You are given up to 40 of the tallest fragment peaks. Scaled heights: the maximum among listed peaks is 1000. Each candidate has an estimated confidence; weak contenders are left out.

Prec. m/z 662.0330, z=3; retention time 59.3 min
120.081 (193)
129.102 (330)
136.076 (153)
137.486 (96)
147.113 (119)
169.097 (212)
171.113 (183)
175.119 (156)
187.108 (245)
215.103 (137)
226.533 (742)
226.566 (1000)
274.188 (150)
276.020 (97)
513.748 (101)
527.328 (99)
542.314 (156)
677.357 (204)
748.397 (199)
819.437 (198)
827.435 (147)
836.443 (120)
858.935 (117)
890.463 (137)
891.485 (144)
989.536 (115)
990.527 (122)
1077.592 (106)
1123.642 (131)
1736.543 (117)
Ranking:
- DVTSIKHTIVAAASSSGLAR (confidence 90%)
Molecular formula: C84H146N26O29; Calculated monoisotopic mass: 1983.0749 Da; Precursor mass error: +1.1 ppm; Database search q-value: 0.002; Observed mass: 1983.077 Da; Order not shown by the fragments: D1-V2, T3-I9, S14-A19
Annotated peaks: 175.119 is y1, 187.108 is a2, 215.103 is b2, 677.357 is y7, 748.397 is y8, 819.437 is y9, 890.463 is y10, 989.536 is y11, 1077.592 is b10-NH3

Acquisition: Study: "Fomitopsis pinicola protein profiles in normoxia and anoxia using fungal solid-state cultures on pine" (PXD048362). The sample material stems from Fomitopsis pinicola. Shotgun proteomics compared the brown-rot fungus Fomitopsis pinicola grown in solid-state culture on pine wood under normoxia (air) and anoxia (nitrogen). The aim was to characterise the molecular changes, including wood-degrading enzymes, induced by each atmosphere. Proteolysis was carried out with trypsin. The mass spectrometer used for acquisition was Orbitrap Exploris 480.